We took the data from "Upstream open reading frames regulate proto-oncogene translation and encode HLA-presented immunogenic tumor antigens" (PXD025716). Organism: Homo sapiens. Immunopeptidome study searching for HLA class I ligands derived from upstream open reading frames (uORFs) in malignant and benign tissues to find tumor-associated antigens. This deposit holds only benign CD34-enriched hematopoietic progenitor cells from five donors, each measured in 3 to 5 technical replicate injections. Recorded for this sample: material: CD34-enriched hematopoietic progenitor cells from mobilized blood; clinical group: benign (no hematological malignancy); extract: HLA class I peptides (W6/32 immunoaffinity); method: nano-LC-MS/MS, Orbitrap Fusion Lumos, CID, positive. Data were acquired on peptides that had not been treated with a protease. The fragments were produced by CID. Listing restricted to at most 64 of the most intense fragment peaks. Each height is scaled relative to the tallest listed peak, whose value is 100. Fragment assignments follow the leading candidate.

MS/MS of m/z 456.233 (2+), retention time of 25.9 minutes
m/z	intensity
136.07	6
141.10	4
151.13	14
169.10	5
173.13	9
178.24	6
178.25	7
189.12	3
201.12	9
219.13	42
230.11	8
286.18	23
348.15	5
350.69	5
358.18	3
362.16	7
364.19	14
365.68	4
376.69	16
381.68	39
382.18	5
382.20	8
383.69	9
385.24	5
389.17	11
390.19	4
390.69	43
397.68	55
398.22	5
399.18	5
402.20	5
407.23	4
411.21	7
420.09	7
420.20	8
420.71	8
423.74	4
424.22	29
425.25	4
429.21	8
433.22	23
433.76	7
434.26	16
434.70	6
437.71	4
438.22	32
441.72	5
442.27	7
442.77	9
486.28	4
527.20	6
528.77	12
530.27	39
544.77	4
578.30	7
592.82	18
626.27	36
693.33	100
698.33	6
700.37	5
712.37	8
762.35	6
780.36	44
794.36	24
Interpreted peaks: 219.13 is y2+ +SL; 382.20 is y3+ +Y; 698.33 is y7+; 358.18 is b4+; 530.27 is b6+ +TA; 693.33 is b7+ +Y; 780.36 is b8+ +S; 390.69 is b8++; 201.12 is y2-H2O+; 364.19 is y3-H2O+; 762.35 is b8-H2O+; 381.68 is b8-H2O++; 382.18 is b8-NH3++; 230.11 is internal-GTA; 136.07 is immonium Y
Match: GRSGTAYSL 99%
Theoretical neutral mass: 910.4508 Da
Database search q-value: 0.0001
Protein: ATP-dependent RNA helicase DDX54 (DDX54, Q8TDD1)
Location: 433-441
Organism: Homo sapiens
Order not shown by the fragments: G1-R2, S3-G4, T5-A6
Probably co-isolated: AM[+15.9949]NGHVPAV (2+, m/z 456.22): 189.12 is y2+; 286.18 is y3+; 385.24 is y4+; 527.20 is b5+; 626.27 is b6+; 794.36 is b8+